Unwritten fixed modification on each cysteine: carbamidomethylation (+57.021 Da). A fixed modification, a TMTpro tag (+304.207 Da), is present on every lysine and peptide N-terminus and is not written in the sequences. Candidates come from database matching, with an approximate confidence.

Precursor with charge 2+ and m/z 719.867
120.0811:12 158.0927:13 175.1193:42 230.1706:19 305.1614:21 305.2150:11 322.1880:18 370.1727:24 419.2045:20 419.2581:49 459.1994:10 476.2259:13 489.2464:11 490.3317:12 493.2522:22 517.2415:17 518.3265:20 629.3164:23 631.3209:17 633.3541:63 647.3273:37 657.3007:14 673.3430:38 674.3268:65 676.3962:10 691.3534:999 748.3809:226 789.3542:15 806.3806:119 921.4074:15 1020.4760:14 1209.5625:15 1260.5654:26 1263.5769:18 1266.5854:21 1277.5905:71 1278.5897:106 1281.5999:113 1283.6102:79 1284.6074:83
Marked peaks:
691.3534 → y6
748.3809 → b4
806.3806 → y7
674.3268 → y6-NH3
633.3541 → b3
419.2581 → b1
175.1193 → y1
673.3430 → y6-H2O
370.1727 → int. PTGN
493.2522 → y4
305.1614 → y2-NH3
419.2045 → y3-NH3
518.3265 → b2
322.1880 → y2
517.2415 → int. PTGNF
789.3542 → y7-NH3
921.4074 → y8
1020.4760 → y9
158.0927 → y1-NH3
476.2259 → y4-NH3
490.3317 → a2
120.0811 → F immonium
305.2150 → whole tag
Sequence: NVDDPTGNFR
Reliability: confident, 99%
PTMs: only the fixed ones
Explained intensity: 73%
From protein: Vesicular integral-membrane protein VIP36 (Lman2, Q9DBH5)
Protein positions: 307-316
Organism: Mus musculus
Specificity: one end was not made by the enzyme
Residues whose order the peaks leave open: P5-T6, G7-N8

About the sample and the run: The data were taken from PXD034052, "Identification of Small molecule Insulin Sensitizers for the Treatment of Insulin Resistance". In terms of species, the sample is from Mus musculus. The sample: multiplex: pooled TMTpro-16plex channels of mixed experimental conditions. Protein digestion was performed with trypsin. Note that the data were acquired on Orbitrap Eclipse with HCD fragmentation.